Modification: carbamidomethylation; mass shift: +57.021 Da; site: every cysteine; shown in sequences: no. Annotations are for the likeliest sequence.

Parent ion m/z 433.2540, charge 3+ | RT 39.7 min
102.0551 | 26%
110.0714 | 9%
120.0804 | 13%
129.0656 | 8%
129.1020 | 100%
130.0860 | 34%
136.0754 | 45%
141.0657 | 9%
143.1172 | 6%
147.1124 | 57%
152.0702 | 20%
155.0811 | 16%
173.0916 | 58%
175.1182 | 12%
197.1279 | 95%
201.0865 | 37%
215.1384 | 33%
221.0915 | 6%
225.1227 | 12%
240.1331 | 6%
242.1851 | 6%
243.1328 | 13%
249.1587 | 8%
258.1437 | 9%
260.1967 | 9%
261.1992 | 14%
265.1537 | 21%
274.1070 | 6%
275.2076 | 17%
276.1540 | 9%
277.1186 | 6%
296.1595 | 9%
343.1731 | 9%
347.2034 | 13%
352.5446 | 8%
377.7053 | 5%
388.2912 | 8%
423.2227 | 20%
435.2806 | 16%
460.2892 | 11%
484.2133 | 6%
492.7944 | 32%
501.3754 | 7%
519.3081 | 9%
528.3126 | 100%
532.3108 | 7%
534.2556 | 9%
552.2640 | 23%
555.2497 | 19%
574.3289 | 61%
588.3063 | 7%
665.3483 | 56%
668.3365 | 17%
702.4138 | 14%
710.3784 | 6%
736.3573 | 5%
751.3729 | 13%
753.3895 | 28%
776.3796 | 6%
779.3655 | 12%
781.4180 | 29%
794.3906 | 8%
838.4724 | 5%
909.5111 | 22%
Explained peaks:
- 147.1124: y1
- 275.2076: y2
- 388.2912: y3
- 501.3754: y4
- 435.2806: y7²⁺
- 492.7944: y8²⁺
- 528.3126: y9²⁺
- 352.5446: y9³⁺
- 243.1328: b2
- 129.1020: y1-H2O
- 130.0860: y1-NH3
- 519.3081: y9-H2O²⁺
- 225.1227: b2-H2O
- 296.1595: b3-H2O
- 779.3655: b7-H2O
- 102.0551: a1
- 215.1384: a2
- 343.1731: internal ADR
- 484.2133: internal DRPD
First choice: ELADRPDILKK
Assignment confidence: very high, 99%
Formula: C57H100N16O18 | Cleavages seen: 7 of 10 | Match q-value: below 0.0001 | Protein: Cytochrome P450 (AXG93_3218s1280, A0A176WJC2) | Position in protein: 337-347 | Protein's organism: Marchantia polymorpha | Order taken from the database: E1-L2, R5-D7

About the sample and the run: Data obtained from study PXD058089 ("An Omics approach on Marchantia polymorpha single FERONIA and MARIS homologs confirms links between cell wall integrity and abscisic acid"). Sample source (organism): Marchantia polymorpha. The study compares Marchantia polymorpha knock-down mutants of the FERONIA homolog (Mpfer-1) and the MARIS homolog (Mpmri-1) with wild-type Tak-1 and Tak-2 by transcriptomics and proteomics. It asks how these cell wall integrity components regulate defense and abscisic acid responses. Conditions of this sample: run type: fraction series; material: thallus with rhizoids; pooled conditions: Tak-1, Tak-2, Mpfer-1, Mpmri-1; extract: strong cation exchange fractionation; fraction: SCX fraction 8. Digest: trypsin. For these measurements the instrument was Q Exactive Plus and fragmentation was done by HCD.